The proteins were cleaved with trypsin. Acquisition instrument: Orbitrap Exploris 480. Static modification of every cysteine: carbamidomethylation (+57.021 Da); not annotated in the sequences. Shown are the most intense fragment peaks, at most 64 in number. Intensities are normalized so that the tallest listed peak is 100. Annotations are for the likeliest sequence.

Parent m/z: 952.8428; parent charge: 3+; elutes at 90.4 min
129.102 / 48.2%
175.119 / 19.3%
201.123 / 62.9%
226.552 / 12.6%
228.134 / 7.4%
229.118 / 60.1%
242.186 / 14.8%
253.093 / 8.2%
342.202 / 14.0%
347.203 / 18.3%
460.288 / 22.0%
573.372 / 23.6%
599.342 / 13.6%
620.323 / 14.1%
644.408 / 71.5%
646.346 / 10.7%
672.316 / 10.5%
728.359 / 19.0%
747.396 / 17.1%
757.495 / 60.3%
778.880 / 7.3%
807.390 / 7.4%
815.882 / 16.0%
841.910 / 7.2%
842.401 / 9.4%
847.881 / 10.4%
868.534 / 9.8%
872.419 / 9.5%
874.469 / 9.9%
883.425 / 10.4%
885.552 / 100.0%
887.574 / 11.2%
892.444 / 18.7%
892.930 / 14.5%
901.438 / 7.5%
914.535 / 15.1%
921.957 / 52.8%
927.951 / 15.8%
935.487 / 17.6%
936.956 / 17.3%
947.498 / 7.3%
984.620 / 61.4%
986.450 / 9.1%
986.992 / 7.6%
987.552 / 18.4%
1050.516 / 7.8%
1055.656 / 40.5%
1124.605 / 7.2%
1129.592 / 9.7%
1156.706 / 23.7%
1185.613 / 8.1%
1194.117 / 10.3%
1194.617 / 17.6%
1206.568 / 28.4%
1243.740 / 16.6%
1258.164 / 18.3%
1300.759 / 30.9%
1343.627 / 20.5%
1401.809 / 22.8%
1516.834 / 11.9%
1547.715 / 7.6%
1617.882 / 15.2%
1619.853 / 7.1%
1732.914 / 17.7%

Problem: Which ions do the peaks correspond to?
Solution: 175.119 y_1 | 347.203 y_3 | 460.288 y_4 | 573.372 y_5 | 644.408 y_6 | 757.495 y_7 | 885.552 y_8 | 984.620 y_9 | 1055.656 y_10 | 1156.706 y_11 | 1243.740 y_12 | 1300.759 y_13 | 1401.809 y_14 | 1516.834 y_15 | 1617.882 y_16 | 1732.914 y_17 | 935.487 y_18++ | 1129.592 y_21++ | 1194.117 y_22++ | 1258.164 y_23++ | 229.118 b_2 | 342.202 b_3 | 599.342 b_5 | 874.469 b_7 | 987.552 b_8 | 1124.605 b_9 | 620.323 b_10++ | 728.359 b_12++ | 778.880 b_13++ | 807.390 b_14++ | 901.438 b_16++ | 936.956 b_17++ | 1050.516 b_19++ | 841.910 b_15-H2O++ | 842.401 b_15-NH3++ | 927.951 b_17-H2O++ | 201.123 a_2 | 228.134 internal VQ | 242.186 internal IK | 253.093 internal HD | 1194.617 y_22++ iso1

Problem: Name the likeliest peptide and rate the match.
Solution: DIIKEFQIHDTDTGSTAVQIALLTAR, 0.99

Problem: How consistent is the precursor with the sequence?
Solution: A theoretical m/z of 952.8416 puts the error at +1.3 ppm.

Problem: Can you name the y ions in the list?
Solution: y1, y3, y4, y5, y6, y7, y8, y9, y10, y11, y12, y13, y14, y15, y16, y17, y18, y21, y22 and y23.